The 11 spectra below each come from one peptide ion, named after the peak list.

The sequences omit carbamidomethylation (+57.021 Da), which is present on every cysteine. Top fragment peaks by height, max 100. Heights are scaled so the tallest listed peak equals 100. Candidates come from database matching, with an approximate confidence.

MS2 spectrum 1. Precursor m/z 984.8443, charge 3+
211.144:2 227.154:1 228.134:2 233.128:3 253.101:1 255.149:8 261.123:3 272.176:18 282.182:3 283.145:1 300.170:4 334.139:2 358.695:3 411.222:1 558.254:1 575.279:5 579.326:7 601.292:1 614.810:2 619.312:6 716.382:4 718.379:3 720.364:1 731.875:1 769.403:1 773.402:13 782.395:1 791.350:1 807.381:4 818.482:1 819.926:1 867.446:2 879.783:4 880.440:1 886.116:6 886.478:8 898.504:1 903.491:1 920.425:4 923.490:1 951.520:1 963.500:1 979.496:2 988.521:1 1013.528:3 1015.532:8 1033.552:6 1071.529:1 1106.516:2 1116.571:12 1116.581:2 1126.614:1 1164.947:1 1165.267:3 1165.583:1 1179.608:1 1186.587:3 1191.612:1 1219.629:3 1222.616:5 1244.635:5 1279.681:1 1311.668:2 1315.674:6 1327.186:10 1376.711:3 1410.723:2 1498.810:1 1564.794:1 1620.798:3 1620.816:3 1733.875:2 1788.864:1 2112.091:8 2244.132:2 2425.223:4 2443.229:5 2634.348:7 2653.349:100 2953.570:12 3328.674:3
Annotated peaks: 579.326 is y5, 716.382 is y6 +H, 358.695 is y6^2, 773.402 is y7 +G, 886.478 is y8 +L, 1015.532 is y9 +E, 1116.581 is y10 +T, 1244.635 is y11 +Q, 1315.674 is y12 +A, 731.875 is y13^2 +F, 782.395 is y14^2 +T, 1620.816 is y15 +G, 1733.875 is y16 +L, 867.446 is y16^2, 2112.091 is y19 +HQI, 1186.587 is y21^2 +EM, 2443.229 is y22 +A, 2653.349 is y24 +PL, 1327.186 is y24^2, 300.170 is b2 +WL, 1219.629 is b10, 979.496 is y18-17^2, 2425.223 is y22-18, 272.176 is a2, 211.144 is int. LP, 282.182 is int. PLA, 411.222 is int. PLAE
ID: WLPLAEMHQILGTFAQTELGHGTFVR
Reliability: 99%
Runners-up: n/a
PTMs: none
Residues whose order the peaks leave open: W1-L2, P3-L4, E6-M7, H8-I10, G22-R26

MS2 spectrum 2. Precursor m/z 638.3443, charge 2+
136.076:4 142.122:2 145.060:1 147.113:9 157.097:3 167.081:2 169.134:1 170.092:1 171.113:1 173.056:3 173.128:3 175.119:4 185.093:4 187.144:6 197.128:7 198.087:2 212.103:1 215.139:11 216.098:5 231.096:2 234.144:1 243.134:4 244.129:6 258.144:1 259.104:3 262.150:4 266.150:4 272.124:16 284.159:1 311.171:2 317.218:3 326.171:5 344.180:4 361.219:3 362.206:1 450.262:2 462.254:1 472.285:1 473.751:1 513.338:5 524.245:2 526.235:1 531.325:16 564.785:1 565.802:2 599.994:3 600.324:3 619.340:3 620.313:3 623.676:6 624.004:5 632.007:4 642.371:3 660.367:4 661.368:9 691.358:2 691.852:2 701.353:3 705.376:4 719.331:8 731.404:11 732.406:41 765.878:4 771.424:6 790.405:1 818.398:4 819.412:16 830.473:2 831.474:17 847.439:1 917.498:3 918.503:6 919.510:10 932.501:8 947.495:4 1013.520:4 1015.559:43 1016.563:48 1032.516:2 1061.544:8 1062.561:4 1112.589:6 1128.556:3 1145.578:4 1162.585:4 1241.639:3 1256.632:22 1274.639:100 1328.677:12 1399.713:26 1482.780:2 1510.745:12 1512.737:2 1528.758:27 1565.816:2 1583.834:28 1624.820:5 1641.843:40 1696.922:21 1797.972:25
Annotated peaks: 147.113 is y1 +K, 462.254 is y4 +ESV, 705.376 is y7 +SGV, 819.412 is y8 +N, 932.501 is y9 +L, 1061.544 is y10 +E, 1162.585 is y11 +T, 215.139 is b2 +IT, 344.180 is b3 +E, 1145.578 is y11-17, 197.128 is b2-18, 326.171 is b3-18, 187.144 is a2
ID: ITELNSGVESVK
Reliability: 90%
Runners-up: n/a
PTMs: none
Residues whose order the peaks leave open: S6-V8, E9-V11

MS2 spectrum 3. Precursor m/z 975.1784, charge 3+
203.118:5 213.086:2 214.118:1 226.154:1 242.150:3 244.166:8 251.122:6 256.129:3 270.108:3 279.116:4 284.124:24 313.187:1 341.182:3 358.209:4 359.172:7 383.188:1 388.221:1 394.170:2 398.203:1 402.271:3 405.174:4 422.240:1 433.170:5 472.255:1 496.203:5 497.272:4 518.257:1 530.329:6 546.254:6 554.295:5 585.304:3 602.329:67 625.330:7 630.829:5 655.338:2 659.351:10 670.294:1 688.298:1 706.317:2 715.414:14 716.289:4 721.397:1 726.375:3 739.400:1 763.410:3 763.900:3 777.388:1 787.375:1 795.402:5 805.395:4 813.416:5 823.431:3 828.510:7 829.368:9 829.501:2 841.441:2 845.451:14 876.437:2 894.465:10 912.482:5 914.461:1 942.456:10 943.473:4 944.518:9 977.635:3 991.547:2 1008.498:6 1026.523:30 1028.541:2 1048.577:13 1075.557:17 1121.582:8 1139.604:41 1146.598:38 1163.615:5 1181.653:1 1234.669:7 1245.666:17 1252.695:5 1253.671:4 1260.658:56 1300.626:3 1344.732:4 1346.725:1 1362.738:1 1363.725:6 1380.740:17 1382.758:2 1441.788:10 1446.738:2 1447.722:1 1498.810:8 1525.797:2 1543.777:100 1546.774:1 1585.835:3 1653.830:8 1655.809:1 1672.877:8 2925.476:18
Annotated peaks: 244.166 is y2 +PK, 358.209 is y3 +N, 602.329 is y5 +PF, 715.414 is y6 +I, 828.510 is y7 +I, 991.547 is y8 +Y, 1048.577 is y9 +G, 1163.615 is y10 +D, 1260.658 is y11 +P, 630.829 is y11^2, 1446.738 is y13 +GE, 1543.777 is y14 +P, 497.272 is b6, 625.330 is b7 +Q, 726.375 is b8 +T, 813.416 is b9 +S, 912.482 is b10 +V, 1026.523 is b11 +N, 1139.604 is b12 +L, 1252.695 is b13 +L, 1380.740 is b14 +Q, 226.154 is y2-18, 341.182 is y3-17, 585.304 is y5-17, 1146.598 is y10-17, 1525.797 is y14-18, 1653.830 is y15-18, 795.402 is b9-18, 894.465 is b10-18, 1008.498 is b11-18, 1121.582 is b12-18, 1234.669 is b13-18, 1362.738 is b14-18, 1363.725 is b14-17, 213.086 is int. PD, 214.118 is int. VN, 242.150 is int. IQ, 270.108 is int. PDG, 284.124 is int. PGE, 359.172 is int. PFN, 433.170 is int. PDGY, 472.255 is int. IPFN, 496.203 is int. PGEPD, 546.254 is int. PDGYI, 554.295 is int. PGGTIQ
ID: APGGTIQTSVNLLQPGEPDGYIIPFNPK
Reliability: 99%
Runners-up: n/a
PTMs: none
Residues whose order the peaks leave open: A1-I6, G16-E17, P24-F25, P27-K28

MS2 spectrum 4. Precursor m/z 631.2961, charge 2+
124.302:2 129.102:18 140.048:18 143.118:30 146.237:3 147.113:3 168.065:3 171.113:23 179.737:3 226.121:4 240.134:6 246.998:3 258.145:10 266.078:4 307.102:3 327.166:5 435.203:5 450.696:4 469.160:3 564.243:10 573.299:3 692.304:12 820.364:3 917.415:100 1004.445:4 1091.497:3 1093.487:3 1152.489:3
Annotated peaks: 147.113 is y1 +K, 435.203 is y3 +CQ, 564.243 is y4 +E, 692.304 is y5 +Q, 820.364 is y6 +Q, 917.415 is y7 +P, 1004.445 is y8 +S, 171.113 is b2 +GL, 258.145 is b3 +S, 129.102 is y1-18, 450.696 is y7-17^2, 240.134 is b3-18, 327.166 is b4-18, 143.118 is a2
ID: GLSSPQQECQK
Reliability: 99%
Runners-up: n/a
PTMs: only the fixed ones
Residues whose order the peaks leave open: G1-L2, C9-Q10

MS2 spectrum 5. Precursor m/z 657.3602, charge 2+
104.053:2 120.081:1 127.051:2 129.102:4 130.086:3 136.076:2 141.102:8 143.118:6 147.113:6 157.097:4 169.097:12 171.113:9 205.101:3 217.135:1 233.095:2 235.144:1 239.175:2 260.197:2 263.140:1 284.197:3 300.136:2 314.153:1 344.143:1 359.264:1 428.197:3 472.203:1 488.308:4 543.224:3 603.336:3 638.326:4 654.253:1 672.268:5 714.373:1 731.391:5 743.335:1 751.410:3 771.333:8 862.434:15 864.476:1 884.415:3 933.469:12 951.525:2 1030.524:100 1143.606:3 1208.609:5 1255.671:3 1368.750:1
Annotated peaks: 147.113 is y1 +K, 260.197 is y2 +I, 359.264 is y3 +V, 488.308 is y4 +E, 603.336 is y5 +D, 731.391 is y6 +Q, 862.434 is y7 +M, 933.469 is y8 +A, 1030.524 is y9 +P, 1143.606 is y10 +I, 171.113 is b2 +GL, 284.197 is b3 +I, 129.102 is y1-18, 130.086 is y1-17, 714.373 is y6-17, 143.118 is a2, 141.102 is int. PA-28, 169.097 is int. PA, 300.136 is int. PAM, 344.143 is int. DEV, 428.197 is int. PAMQ, 472.203 is int. QDEV, 543.224 is int. PAMQD, 672.268 is int. PAMQDE, 104.053 is immonium M
ID: GLIPAMQDEVIK
Reliability: 99%
Runners-up: n/a
PTMs: none
Residues whose order the peaks leave open: G1-L2

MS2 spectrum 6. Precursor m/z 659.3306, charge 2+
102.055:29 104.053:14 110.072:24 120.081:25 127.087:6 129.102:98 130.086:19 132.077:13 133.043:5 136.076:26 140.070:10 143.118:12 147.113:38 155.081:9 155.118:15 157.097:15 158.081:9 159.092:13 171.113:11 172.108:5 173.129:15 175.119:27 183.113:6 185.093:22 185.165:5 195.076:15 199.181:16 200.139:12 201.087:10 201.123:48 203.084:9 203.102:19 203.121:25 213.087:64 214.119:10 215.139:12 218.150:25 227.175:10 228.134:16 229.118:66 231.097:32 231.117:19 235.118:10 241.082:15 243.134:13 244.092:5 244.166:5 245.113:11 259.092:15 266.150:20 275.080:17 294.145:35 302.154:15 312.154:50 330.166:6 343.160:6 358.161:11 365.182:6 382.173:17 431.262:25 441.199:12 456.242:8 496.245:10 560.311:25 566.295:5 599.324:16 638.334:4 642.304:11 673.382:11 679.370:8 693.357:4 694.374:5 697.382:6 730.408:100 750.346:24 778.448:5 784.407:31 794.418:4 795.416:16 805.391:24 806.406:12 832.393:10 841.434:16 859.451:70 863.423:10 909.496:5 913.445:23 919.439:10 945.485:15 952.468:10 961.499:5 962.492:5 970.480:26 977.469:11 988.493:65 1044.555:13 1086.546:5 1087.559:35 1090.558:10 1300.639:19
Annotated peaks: 147.113 is y1 +K, 218.150 is y2 +A, 431.262 is y4 +NV, 673.382 is y6 +LE, 730.408 is y7 +G, 859.451 is y8 +E, 988.493 is y9 +E, 1087.559 is y10 +V, 231.097 is b2 +ET, 330.166 is b3 +V, 129.102 is y1-18, 130.086 is y1-17, 200.139 is y2-18, 201.123 is y2-17, 841.434 is y8-18, 970.480 is y9-18, 213.087 is b2-18, 312.154 is b3-18, 441.199 is b4-18, 102.055 is a1, 203.102 is a2, 343.160 is int. ENV, 358.161 is int. VEE, 456.242 is int. LENV
ID: ETVEEGLENVAK
Reliability: 99%
Runners-up: n/a
PTMs: none
Residues whose order the peaks leave open: E1-T2, L7-E8, N9-V10

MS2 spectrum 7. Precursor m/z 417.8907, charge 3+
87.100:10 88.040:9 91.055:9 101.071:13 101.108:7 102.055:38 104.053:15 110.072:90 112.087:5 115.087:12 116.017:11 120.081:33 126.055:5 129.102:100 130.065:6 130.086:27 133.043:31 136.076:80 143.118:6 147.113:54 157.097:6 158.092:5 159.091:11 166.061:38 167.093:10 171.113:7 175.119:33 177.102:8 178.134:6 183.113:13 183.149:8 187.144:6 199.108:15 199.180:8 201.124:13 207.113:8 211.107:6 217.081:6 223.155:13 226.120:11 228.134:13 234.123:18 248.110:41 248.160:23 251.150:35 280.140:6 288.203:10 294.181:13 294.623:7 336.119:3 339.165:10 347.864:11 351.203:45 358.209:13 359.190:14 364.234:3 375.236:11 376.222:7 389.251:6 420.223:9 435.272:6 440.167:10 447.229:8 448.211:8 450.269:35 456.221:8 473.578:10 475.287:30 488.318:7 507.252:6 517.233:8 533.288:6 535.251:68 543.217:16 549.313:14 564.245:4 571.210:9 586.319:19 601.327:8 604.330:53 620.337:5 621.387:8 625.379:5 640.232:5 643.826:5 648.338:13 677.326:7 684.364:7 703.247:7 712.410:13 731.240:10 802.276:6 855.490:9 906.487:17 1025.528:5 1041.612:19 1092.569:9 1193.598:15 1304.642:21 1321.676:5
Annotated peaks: 147.113 is y1 +K, 248.160 is y2 +T, 376.222 is y3 +Q, 475.287 is y4 +V, 604.330 is y5 +E, 420.223 is b4, 535.251 is b5 +D, 648.338 is b6 +I, 129.102 is y1-18, 130.086 is y1-17, 358.209 is y3-18, 359.190 is y3-17, 586.319 is y5-18, 183.113 is b2-17, 120.081 is b3-18^2, 101.108 is a1, 507.252 is a5, 620.337 is a6, 336.119 is int. GYD, 88.040 is immonium D, 101.071 is immonium Q, 102.055 is immonium E, 136.076 is immonium Y
ID: KAGYDIEVQTK
Reliability: 99%
Runners-up: n/a
PTMs: none
Residues whose order the peaks leave open: K1-Y4

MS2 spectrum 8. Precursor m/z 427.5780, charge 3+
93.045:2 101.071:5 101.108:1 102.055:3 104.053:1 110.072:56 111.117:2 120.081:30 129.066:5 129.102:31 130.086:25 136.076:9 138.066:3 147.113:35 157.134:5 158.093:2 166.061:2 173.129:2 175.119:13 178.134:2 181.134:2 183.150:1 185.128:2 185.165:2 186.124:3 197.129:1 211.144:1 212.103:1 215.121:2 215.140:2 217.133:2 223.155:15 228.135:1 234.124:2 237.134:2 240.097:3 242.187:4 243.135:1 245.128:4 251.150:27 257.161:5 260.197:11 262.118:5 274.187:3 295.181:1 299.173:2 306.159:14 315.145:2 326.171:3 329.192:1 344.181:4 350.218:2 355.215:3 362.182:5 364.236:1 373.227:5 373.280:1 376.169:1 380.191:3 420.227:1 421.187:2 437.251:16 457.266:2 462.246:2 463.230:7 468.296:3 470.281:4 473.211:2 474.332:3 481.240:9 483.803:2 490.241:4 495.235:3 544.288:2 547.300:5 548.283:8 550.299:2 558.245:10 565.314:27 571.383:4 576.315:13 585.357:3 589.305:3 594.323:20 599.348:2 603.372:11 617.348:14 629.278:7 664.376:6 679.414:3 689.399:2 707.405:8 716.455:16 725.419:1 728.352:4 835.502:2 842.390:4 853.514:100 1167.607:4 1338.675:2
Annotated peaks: 175.119 is y1 +R, 274.187 is y2 +V, 437.251 is y3 +Y, 565.314 is y4 +Q, 664.376 is y5 +V, 242.187 is b2 +KL, 373.227 is b3 +M, 470.281 is b4 +P, 617.348 is b5 +F, 158.093 is y1-17, 257.161 is y2-17, 420.227 is y3-17, 547.300 is y4-18, 548.283 is y4-17, 355.215 is b3-18, 101.108 is a1, 376.169 is int. MPF, 101.071 is immonium Q, 104.053 is immonium M, 120.081 is immonium F, 136.076 is immonium Y
ID: KLMPFVQYVR
Reliability: 99%
Runners-up: n/a
PTMs: none
Residues whose order the peaks leave open: K1-L2

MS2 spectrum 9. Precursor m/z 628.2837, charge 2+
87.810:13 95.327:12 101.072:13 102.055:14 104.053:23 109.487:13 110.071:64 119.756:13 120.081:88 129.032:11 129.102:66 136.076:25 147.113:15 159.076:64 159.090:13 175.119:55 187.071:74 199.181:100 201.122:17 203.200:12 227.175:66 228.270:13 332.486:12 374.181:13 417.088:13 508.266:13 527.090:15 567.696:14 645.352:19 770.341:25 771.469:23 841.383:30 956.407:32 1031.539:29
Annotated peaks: 175.119 is y1 +R, 508.266 is y3 +WF, 770.341 is y5 +MM, 841.383 is y6 +A, 956.407 is y7 +D, 187.071 is b2 +DA, 159.076 is a2, 104.053 is immonium M, 120.081 is immonium F, 159.090 is immonium W
ID: DALDAMMWFR
Reliability: 99%
Runners-up: n/a
PTMs: none
Residues whose order the peaks leave open: D1-A2, W8-F9

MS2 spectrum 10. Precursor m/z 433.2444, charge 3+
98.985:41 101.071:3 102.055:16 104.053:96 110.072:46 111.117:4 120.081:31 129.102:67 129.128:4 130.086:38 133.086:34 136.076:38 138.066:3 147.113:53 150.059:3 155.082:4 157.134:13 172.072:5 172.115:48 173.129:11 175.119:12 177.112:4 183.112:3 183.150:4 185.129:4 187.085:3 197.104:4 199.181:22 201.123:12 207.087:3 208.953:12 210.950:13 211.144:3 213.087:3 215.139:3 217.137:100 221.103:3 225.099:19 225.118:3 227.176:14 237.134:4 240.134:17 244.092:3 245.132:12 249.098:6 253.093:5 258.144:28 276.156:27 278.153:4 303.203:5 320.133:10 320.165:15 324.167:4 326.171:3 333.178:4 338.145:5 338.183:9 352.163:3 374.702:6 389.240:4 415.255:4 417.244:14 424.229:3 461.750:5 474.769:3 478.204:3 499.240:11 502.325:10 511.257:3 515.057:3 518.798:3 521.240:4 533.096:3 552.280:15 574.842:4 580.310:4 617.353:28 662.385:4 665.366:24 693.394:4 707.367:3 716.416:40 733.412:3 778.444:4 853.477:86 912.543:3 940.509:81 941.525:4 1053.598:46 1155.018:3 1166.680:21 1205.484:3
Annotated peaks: 147.113 is y1 +K, 276.156 is y2 +E, 389.240 is y3 +I, 502.325 is y4 +L, 617.353 is y5 +D, 716.416 is y6 +V, 853.477 is y7 +H, 940.509 is y8 +S, 1053.598 is y9 +L, 1166.680 is y10 +L, 245.132 is b2 +ML, 129.102 is y1-18, 130.086 is y1-17, 258.144 is y2-18, 461.750 is y8-18^2, 574.842 is y10-18^2, 217.137 is a2, 173.129 is int. LS-28, 183.112 is int. LS-18, 197.104 is int. SH-28, 199.181 is int. LL-28, 201.123 is int. LS, 207.087 is int. SH-18, 225.099 is int. SH, 227.176 is int. LL, 237.134 is int. HV, 324.167 is int. SHV, 338.183 is int. LSH, 352.163 is int. HVD, 102.055 is immonium E, 104.053 is immonium M, 110.072 is immonium H
ID: MLLSHVDLIEK
Reliability: 99%
Runners-up: n/a
PTMs: none
Residues whose order the peaks leave open: none

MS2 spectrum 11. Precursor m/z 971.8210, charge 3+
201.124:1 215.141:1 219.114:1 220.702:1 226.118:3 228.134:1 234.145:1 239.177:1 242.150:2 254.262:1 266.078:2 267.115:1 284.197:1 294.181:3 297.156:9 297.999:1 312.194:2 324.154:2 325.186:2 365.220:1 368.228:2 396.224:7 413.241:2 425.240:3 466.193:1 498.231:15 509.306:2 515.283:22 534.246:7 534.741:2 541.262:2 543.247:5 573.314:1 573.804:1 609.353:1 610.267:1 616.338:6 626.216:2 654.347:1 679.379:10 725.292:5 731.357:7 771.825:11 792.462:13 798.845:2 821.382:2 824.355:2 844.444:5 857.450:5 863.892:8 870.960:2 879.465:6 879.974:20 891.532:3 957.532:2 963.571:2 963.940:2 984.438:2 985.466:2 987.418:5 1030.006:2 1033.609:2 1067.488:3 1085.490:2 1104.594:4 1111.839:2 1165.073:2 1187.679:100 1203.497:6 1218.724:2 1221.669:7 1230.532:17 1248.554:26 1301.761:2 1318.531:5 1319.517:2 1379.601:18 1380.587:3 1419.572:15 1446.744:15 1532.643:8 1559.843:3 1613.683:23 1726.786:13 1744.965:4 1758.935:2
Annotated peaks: 679.379 is y7, 792.462 is y8 +I, 891.532 is y9 +V, 1033.609 is y11 +AA, 1187.679 is y13 +PG, 498.231 is b4, 821.382 is b7 +PPE, 984.438 is b8 +Y, 1085.490 is b9 +T, 543.247 is b9^2, 1248.554 is b10 +Y, 1379.601 is b11 +M, 771.825 is b12^2 +Y, 1613.683 is b13 +A, 1726.786 is b14 +I, 863.892 is b14^2, 201.124 is y2-17, 1067.488 is b9-18, 534.246 is b9-18^2, 534.741 is b9-17^2, 1230.532 is b10-18, 798.845 is b13-17^2, 226.118 is int. PGA, 228.134 is int. IGG, 242.150 is int. AAV, 284.197 is int. AVI, 297.156 is int. PGAA, 324.154 is int. PPE, 396.224 is int. PGAAV, 509.306 is int. PGAAVI
ID: RPEDPPEYTYMYAIPGAAVIGGYALAK
Reliability: 99%
Runners-up: n/a
PTMs: none
Residues whose order the peaks leave open: R1-D4, P5-E7, P15-G16, G21-K27

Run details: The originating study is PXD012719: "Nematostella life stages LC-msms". Sample: Nematostella vectensis. Eggs dejellied with cysteine; lysis in 8 M urea/ammonium bicarbonate, DTT/iodoacetamide, trypsin digestion, C18 StageTip desalting; nanoUHPLC 180-min gradient on 50 cm PepMap C18, Q Exactive Plus, data-dependent top-15 HCD. The digesting enzyme was trypsin. The peak lists were processed by MaxQuant, which moves fragments of known charge to their 1+ m/z.